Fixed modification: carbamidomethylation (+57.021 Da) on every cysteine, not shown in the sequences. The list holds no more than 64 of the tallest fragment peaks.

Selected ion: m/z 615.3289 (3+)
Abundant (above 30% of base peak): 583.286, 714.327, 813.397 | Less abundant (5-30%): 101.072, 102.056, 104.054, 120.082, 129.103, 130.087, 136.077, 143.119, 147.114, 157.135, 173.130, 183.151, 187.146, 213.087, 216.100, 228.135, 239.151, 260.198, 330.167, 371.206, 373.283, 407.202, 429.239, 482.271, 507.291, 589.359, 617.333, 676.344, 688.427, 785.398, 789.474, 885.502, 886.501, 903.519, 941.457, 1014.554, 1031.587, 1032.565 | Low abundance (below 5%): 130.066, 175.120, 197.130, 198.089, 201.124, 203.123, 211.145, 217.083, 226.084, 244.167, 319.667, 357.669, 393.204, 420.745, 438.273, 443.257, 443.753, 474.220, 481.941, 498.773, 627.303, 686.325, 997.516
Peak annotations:
147.114 y1
260.198 y2
373.283 y3
187.146 y3^2
589.359 y5
688.427 y6
789.474 y7
903.519 y8
1031.587 y9
371.206 b3
583.286 b5
714.327 b6
357.669 b6^2
813.397 b7
407.202 b7^2
941.457 b8
129.103 y1-H2O
130.087 y1-NH3
885.502 y8-H2O
886.501 y8-NH3
443.257 y8-H2O^2
443.753 y8-NH3^2
1014.554 y9-NH3
507.291 y9-H2O^2
239.151 b2-NH3
120.082 b2-NH3^2
785.398 a7
173.130 int TV-CO
198.089 int NT-H2O
201.124 int TV
213.087 int DP
216.100 int NT
217.083 int SE
228.135 int VQ
330.167 int SEL
429.239 int VSEL
101.072 immonium Q
102.056 immonium E
104.054 immonium M
Sequence: VRDPDMVQNTVSELIK (99%)
Modified residues: none | Chemical formula: C78H134N22O27S | Mass error: +7.5 ppm | Matched intensity: 85% | Protein match: 2,4-dienoyl-CoA reductase [(3E)-enoyl-CoA-producing], mitochondrial (DECR1, Q16698) | Measured neutral mass: 1842.965 Da | Order not fixed by the main ion series: V1-D3, P4-D5, S12-E13

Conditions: In terms of species, the sample is from Homo sapiens. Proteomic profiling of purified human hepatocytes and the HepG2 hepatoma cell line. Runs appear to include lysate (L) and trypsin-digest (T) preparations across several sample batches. MS2 fragmentation method: HCD.